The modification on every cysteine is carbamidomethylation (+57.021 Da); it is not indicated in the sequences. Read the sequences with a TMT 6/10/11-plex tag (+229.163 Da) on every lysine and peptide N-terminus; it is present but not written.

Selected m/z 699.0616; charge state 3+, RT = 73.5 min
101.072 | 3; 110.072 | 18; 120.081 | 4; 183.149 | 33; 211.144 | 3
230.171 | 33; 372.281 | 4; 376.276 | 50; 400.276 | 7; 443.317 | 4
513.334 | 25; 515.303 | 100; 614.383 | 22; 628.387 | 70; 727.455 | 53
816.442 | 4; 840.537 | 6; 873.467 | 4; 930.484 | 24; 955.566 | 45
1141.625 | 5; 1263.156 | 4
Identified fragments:
y1 376.28
y2 513.33
y3 614.38
y5 816.44
y6 873.47
y7 930.48
b2 400.28
b3 515.30
b4 628.39
b5 727.46
b6 840.54
b7 955.57
a2 372.28
internal-PL-CO 183.15
internal-PL 211.14
immonium H 110.07
whole tag 230.17
Possible peptides:
1) GLDIVLDPLGGSDTHK (0.99)
Modifications: only the fixed ones
Calculated mass: 2094.1727 Da
Error: -4.6 ppm
Intensity explained: 96%
Backbone bonds with an ion: 12 of 15
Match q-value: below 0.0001
Source protein: Synaptic vesicle membrane protein VAT-1 homolog (vat1, Q8JFV8)
Stretches of unproven order: G1-L2, P8-L9, S12-D13

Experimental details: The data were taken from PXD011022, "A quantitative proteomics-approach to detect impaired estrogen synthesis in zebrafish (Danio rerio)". Species sampled: Danio rerio. Experimental condition: material: testis; time: 21 days exposure. The digest was prepared with trypsin. Note that the instrument was Q Exactive.